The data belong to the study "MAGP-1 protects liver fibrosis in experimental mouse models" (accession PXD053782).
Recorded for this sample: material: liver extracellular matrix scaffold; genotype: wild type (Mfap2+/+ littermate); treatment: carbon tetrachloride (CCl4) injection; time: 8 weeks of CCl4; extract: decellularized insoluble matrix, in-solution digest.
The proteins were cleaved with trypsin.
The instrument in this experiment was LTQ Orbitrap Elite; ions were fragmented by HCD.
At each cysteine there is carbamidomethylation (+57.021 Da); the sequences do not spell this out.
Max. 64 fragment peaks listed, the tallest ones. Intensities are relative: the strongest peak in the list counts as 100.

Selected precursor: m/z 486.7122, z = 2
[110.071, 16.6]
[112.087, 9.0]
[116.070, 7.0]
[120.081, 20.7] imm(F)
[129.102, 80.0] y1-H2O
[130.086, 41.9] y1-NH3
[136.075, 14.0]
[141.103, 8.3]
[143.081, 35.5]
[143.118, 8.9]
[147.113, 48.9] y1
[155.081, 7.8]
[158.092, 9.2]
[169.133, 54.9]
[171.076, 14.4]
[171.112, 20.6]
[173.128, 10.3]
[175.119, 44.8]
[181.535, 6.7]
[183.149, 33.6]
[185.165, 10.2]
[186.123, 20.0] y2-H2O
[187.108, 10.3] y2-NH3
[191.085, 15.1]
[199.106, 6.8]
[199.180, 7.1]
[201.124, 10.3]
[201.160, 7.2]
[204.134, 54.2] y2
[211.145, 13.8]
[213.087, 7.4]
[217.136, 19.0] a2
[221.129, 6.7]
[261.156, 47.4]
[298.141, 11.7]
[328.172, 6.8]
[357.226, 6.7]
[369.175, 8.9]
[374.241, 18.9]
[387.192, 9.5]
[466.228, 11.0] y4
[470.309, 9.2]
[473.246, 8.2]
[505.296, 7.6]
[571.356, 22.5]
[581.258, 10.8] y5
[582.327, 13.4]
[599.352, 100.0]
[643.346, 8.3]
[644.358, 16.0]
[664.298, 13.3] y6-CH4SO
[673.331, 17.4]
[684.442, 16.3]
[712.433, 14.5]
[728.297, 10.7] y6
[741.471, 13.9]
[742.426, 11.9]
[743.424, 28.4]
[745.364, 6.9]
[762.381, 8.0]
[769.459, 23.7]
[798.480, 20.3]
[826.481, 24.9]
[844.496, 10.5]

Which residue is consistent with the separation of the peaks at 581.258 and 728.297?
The gap amounts to 147.039; the matching residue is methionine (M) with oxidation at residue mass 147.035.

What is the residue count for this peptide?
8 residues in total.

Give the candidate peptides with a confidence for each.
* LMM(ox)DFDGK, probability 0.95

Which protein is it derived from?
RNA-binding protein 47 (Rbm47, Q91WT8), residues 102 to 109.

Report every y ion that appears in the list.
y1, y2, y4, y5 and y6.

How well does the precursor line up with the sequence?
Theoretical m/z 486.7119; mass error +0.6 ppm.

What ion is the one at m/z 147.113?
That's y1 at m/z 147.113, in other words the last residue (K), charge 1+.